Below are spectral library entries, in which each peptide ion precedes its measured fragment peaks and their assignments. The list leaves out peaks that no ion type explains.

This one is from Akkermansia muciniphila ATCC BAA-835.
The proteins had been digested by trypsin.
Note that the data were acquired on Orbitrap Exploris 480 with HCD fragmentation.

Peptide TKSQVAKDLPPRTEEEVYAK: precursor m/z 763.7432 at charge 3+
BEGIN PEAKS
    [129.1023]=100 <y1-H2O>
    [130.0869]=14 <y1-NH3>
    [136.0758]=20 <Imm-Y>
    [147.1131]=30 <y1>
    [218.1499]=35 <y2>
    [230.1502]=30 <b2>
    [381.2133]=22 <y3>
    [544.3052]=21 <b5>
    [659.8367]=23 <y11 2+>
    [687.3597]=43 <y18 3+>
    [716.3783]=78 <y12 2+>
    [757.7332]=15 <precursor-H2O 3+>
    [837.9412]=15 <y14 2+>
    [840.4548]=12 <b8-H2O>
    [858.4673]=23 <b8>
    [873.4600]=49 <y15 2+>
    [905.4695]=32 <b16 2+>
    [922.9980]=31 <y16 2+>
    [955.0063]=33 <b17 2+>
    [987.0151]=20 <y17 2+>
    [1030.5397]=95 <y18 2+>
    [1036.5394]=29 <b18 2+>
    [1072.0597]=26 <b19 2+>
END PEAKS
ID confidence: 99%

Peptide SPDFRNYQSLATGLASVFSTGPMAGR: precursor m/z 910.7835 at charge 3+
BEGIN PEAKS
    [101.0711]=19 <Imm-Q>
    [120.0810]=35 <Imm-F>
    [136.0755]=15 <Imm-Y>
    [175.1194]=22 <y1>
    [531.2740]=22 <y5>
    [588.2924]=45 <y6>
    [640.3050]=14 <b11 2+>
    [682.3284]=16 <b12-NH3 2+>
    [689.3403]=25 <y7>
    [710.3358]=24 <b13-H2O 2+>
    [710.8383]=26 <b13-NH3 2+>
    [719.3447]=18 <b13 2+>
    [719.8440]=18 <b13 2+ M+1>
    [776.3746]=54 <y8>
    [923.4419]=100 <y9>
    [1008.4542]=14 <b8>
    [1022.5209]=25 <y10>
    [1109.5476]=51 <y11>
    [1180.5835]=33 <y12>
    [1181.5891]=38 <y12 M+1>
    [1208.5789]=14 <b10>
    [1279.6071]=17 <b11>
END PEAKS
ID confidence: 99%

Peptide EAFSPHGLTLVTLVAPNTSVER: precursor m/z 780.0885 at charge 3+
BEGIN PEAKS
    [102.0550]=3 <a1>
    [110.0713]=7 <Imm-H>
    [120.0807]=13 <Imm-F>
    [175.1189]=8 <y1>
    [183.1131]=5 <int. VT-H2O>
    [185.1654]=3 <int. LV-CO>
    [187.1446]=5 <int. LT-CO>
    [201.0870]=4 <b2>
    [201.1236]=4 <int. VT>
    [213.1603]=3 <int. LV>
    [215.1391]=6 <int. LT>
    [393.1968]=3 <y7-NH3 2+>
    [401.7063]=17 <y7 2+>
    [437.2264]=5 <y8 2+>
    [518.2711]=5 <b10-H2O 2+>
    [527.2755]=3 <b10 2+>
    [576.8107]=3 <b11 2+>
    [591.3077]=7 <y5>
    [618.3240]=29 <b12-H2O 2+>
    [627.3309]=11 <b12 2+>
    [674.8694]=7 <b13-H2O 2+>
    [705.3504]=7 <y6>
    [785.3817]=4 <y7-NH3>
    [802.4061]=100 <y7>
    [821.4009]=3 <b8-H2O>
    [839.4086]=6 <b8>
    [873.4435]=59 <y8>
    [922.4426]=8 <b9-H2O>
    [940.4516]=7 <b9>
    [972.5121]=40 <y9>
    [1035.5319]=14 <b10-H2O>
    [1053.5358]=14 <b10>
    [1085.5931]=7 <y10>
    [1152.6063]=13 <b11>
    [1186.6464]=8 <y11>
    [1235.6443]=23 <b12-H2O>
    [1253.6584]=11 <b12>
    [1348.7288]=3 <b13-H2O>
END PEAKS
ID confidence: 99%

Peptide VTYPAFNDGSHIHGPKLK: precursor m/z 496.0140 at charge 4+
BEGIN PEAKS
    [110.0714]=96 <Imm-H>
    [120.0808]=93 <Imm-F>
    [129.1022]=53 <y1-H2O>
    [136.0757]=100 <Imm-Y>
    [147.1127]=27 <y1>
    [173.1285]=89 <a2>
    [201.1242]=48 <b2>
    [537.3174]=36 <y10 2+>
    [539.9547]=67 <y15 3+>
    [594.8293]=22 <y11 2+>
    [651.8486]=38 <y12 2+>
    [679.4275]=30 <y6>
    [725.3835]=47 <y13 2+>
    [760.9014]=41 <y14 2+>
    [809.4285]=31 <y15 2+>
END PEAKS
ID confidence: 99%